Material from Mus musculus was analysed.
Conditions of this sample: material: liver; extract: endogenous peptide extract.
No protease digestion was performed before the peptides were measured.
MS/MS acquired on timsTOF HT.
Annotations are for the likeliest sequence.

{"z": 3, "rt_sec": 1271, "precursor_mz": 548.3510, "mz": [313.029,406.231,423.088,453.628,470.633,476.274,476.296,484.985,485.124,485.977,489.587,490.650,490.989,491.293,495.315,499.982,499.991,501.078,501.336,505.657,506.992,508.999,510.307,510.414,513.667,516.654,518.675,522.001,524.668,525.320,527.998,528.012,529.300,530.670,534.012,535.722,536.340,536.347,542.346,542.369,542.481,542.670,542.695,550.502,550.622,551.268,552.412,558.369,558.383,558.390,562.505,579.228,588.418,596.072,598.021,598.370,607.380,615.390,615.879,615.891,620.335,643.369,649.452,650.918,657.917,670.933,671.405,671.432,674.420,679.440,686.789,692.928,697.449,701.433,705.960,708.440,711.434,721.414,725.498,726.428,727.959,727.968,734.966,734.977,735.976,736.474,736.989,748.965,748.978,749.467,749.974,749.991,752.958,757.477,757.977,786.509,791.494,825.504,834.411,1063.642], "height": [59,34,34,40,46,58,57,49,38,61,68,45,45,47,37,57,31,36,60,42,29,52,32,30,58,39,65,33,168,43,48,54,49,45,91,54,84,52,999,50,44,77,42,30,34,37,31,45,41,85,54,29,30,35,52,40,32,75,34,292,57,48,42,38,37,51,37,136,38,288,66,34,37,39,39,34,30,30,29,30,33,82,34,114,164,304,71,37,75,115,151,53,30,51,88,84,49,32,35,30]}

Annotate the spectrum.
588.42 (y(5)+), 501.34 (y(8)++), 615.39 (y(10)++), 679.44 (y(11)++), 735.98 (y(12)++), 490.99 (y(12)+++), 786.51 (y(13)++), 529.30 (b(5)+), 748.97 (b(13)++), 670.93 (y(11)-NH3++), 542.35 (prec-H2O+++), 542.67 (prec-NH3+++)

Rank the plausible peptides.
ATLKDITRRLKSIK
Posterior probability: 99%